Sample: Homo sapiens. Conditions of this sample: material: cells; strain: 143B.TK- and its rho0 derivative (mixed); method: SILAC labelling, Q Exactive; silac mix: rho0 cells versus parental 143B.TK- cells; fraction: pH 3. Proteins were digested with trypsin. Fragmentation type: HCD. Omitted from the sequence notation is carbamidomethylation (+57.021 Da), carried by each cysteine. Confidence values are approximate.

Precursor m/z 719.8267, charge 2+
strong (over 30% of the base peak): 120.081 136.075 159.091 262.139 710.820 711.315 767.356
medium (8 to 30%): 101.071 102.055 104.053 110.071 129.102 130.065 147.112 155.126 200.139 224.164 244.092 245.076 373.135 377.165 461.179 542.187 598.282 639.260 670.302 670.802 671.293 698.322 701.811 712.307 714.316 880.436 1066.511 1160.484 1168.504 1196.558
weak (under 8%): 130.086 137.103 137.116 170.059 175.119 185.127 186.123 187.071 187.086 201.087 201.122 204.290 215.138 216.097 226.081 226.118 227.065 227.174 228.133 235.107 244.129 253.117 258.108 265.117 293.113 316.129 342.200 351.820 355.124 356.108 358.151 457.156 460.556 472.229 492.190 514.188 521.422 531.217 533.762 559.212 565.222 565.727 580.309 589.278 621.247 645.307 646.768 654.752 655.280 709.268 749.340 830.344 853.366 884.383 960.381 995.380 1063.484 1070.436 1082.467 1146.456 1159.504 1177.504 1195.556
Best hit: QDEWIKFDDDK
Certainty: secure
Modified residues: none
Formula: C64H91N15O23
Theoretical neutral mass: 1437.6412 Da
Precursor mass error: -1.7 ppm
Intensity explained: 63%
Backbone bonds with an ion: 9 of 10
Source protein: Ubiquitin carboxyl-terminal hydrolase 14 (USP14, P54578)
Position in protein: 444-454
Taxon: Homo sapiens
Residues the ladder does not order: Q1-D2
Fragment assignments: 147.112 = y1, 262.139 = y2, 377.165 = y3, 492.190 = y4, 639.260 = y5, 767.356 = y6, 880.436 = y7, 1066.511 = y8, 533.762 = y8^2, 1195.556 = y9, 598.282 = y9^2, 244.092 = b2, 373.135 = b3, 559.212 = b4, 1177.504 = b9, 646.768 = b10^2, 129.102 = y1-H2O, 130.086 = y1-NH3, 244.129 = y2-H2O, 621.247 = y5-H2O, 749.340 = y6-H2O, 589.278 = y9-H2O^2, 226.081 = b2-H2O, 227.065 = b2-NH3, 355.124 = b3-H2O, 356.108 = b3-NH3, 542.187 = b4-NH3, 1159.504 = b9-H2O, 1160.484 = b9-NH3, 101.071 = a1, 216.097 = a2, 531.217 = a4, 710.820 = p-H2O^2, 711.315 = p-NH3^2, 245.076 = DE internal, 316.129 = EW internal, 102.055 = imm(E), 120.081 = imm(F), 159.091 = imm(W)